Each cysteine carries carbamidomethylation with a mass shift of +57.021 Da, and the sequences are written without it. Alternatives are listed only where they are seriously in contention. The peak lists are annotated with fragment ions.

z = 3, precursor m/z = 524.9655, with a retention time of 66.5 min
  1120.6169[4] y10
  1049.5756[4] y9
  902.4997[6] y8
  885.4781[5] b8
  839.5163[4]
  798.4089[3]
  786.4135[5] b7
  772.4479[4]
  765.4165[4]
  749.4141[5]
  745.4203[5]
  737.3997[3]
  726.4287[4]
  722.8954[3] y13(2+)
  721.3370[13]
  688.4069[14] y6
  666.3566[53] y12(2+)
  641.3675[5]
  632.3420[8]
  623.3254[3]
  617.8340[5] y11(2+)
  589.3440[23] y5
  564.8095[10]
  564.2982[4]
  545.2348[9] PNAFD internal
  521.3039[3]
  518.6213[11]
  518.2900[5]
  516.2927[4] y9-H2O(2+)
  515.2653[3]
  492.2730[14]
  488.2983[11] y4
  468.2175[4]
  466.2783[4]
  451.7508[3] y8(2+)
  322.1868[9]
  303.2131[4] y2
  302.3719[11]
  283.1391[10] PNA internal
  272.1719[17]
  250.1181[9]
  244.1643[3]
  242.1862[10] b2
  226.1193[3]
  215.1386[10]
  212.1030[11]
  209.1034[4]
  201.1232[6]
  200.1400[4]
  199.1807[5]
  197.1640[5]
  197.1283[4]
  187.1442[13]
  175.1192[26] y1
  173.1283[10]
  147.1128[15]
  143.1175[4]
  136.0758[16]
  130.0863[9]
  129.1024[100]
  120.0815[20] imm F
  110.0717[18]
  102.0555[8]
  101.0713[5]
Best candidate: KIPNAFDVVTNAKR
Confidence: 99%
Other contenders: none in contention
Mods: none; Molecular formula: C70H117N21O20; Calculated monoisotopic mass: 1571.8784 Da; Precursor error: -2.4 ppm; Share of listed intensity explained: 34%; Bond coverage: 12 of 13; Species: Homo sapiens; Precursor neutral mass: 1571.875 Da; Order not shown by the fragments: N11-A12

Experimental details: Sample organism: Homo sapiens. Conditions of this sample: material: cultured breast cancer cells. Proteolysis: trypsin. Fragmentation mode: HCD.